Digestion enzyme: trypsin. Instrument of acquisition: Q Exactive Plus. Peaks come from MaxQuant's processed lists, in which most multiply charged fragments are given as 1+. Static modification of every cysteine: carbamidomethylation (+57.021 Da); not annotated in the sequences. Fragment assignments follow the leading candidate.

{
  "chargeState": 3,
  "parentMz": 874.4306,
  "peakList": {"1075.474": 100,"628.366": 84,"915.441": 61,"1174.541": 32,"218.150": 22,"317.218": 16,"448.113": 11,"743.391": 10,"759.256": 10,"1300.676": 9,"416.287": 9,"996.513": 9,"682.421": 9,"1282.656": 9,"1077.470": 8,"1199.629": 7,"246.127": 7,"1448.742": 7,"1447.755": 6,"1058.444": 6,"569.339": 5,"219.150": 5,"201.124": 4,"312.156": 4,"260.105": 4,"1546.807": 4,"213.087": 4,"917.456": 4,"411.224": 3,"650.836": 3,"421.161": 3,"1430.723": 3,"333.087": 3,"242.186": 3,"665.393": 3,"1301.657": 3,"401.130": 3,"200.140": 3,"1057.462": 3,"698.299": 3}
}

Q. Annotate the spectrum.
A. 218.150 = y2, 317.218 = y3, 416.287 = y4, 628.366 = y6, 743.391 = y7, 915.441 = y9, 1075.474 = y10, 1174.541 = y11, 242.186 = b2, 569.339 = b5, 682.421 = b6, 1199.629 = b11, 1300.676 = b12, 650.836 = b12++, 1447.755 = b13, 1546.807 = b14, 200.140 = y2-H2O, 201.124 = y2-NH3, 1057.462 = y10-H2O, 1058.444 = y10-NH3, 219.150 = b4-H2O++, 665.393 = b6-NH3, 1282.656 = b12-H2O, 1430.723 = b13-NH3, 213.087 = int DP, 260.105 = int VC, 312.156 = int PDV, 333.087 = int CGD, 411.224 = int PDVV, 448.113 = int CGDD

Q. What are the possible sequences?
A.
1. LKNVNLSLDSDTFVCGDDPDVVAK (confidence 99%)

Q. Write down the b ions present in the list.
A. b2, b5, b6, b11, b12, b13 and b14.

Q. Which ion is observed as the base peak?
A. The signal at m/z 1075.474 is annotated y10: the last 10 residues (CGDDPDVVAK), charge 1+.

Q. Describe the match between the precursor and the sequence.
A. The m/z calculates to 874.4303, so the error is +0.4 ppm.